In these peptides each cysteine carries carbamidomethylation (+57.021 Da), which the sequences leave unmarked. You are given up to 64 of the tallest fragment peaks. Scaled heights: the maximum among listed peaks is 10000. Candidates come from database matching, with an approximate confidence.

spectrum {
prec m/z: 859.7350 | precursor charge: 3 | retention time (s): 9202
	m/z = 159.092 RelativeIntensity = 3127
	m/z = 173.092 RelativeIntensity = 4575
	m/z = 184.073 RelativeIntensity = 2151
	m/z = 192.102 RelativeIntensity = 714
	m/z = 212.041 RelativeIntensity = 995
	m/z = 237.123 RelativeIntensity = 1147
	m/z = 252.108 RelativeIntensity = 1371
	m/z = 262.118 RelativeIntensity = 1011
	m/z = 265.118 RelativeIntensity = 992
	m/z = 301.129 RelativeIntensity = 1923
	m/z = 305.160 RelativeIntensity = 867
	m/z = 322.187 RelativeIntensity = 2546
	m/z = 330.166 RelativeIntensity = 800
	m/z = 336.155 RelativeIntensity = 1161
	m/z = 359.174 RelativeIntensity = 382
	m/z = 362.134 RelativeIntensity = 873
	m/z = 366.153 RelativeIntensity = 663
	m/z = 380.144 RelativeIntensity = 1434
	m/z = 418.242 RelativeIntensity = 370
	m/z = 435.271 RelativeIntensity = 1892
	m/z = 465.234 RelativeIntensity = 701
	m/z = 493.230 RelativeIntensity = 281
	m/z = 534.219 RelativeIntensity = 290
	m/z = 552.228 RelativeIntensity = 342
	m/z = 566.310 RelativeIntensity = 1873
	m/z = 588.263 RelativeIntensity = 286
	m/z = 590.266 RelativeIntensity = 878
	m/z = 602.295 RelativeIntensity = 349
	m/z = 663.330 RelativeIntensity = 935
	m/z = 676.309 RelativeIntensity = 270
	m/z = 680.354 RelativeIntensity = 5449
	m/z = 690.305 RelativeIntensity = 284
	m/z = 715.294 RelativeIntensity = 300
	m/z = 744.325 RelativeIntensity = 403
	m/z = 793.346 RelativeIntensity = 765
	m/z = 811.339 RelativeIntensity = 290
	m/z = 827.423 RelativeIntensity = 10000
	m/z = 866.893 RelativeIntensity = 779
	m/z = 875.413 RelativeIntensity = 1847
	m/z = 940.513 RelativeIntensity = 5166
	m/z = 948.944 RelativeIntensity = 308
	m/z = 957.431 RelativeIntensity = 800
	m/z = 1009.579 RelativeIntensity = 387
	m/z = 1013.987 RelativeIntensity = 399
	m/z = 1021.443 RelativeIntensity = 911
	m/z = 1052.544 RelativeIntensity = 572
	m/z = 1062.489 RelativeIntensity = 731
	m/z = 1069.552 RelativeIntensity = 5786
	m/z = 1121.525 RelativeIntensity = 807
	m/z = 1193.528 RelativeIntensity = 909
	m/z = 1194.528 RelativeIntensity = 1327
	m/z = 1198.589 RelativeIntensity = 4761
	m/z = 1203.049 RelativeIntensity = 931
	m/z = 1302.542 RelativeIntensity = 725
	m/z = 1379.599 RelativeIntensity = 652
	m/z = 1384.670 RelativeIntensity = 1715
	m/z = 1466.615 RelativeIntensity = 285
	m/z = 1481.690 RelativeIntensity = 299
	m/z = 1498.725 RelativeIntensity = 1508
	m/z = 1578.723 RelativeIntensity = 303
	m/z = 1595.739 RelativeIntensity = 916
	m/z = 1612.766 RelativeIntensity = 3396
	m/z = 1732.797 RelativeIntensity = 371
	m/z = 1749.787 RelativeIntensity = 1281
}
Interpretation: TAYTDIYHNNWEELFNMLFR
Certainty: high
Chemical formula: C119H165N29O34S
Bond coverage: 15 of 19
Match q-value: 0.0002
Protein match: Vitronectin (LOC106581031, A0A1S3NSE7)
Location: 391-410
Fragment assignments:
  827.423 y6
  1069.552 y8
  680.354 y5
  940.513 y7
  1198.589 y9
  173.092 b2
  1612.766 y12
  159.092 immonium W
  322.187 y2
  301.129 internal YH
  435.271 y3
  566.310 y4
  875.413 y13++
  1384.670 y10
  1498.725 y11
  380.144 internal YTD
  252.108 internal HN
  1194.528 y18-NH3++
  336.155 b3
  237.123 internal YT-CO
  262.118 internal FN
  265.118 internal YT
  663.330 y5-NH3
  1203.049 y18++
  1595.739 y12-NH3
  1193.528 b10
  362.134 internal YTD-H2O
  305.160 y2-NH3
  1121.525 y17++
  330.166 internal TDI
  866.893 b14-H2O++
  1062.489 y16-NH3++
  366.153 internal HNN
  1379.599 b11
  359.174 internal NML
  1732.797 y13-NH3
  418.242 y3-NH3
  552.228 b5
  1481.690 y11-NH3
  534.219 b5-H2O
  588.263 b10-H2O++
  690.305 b11++
  493.230 internal YTDI

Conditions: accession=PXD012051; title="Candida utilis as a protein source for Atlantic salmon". Source organism: Salmo salar. Conditions of this sample: material: blood plasma. Enzymatic digestion was performed using trypsin. Tandem mass spectra were obtained on Q Exactive.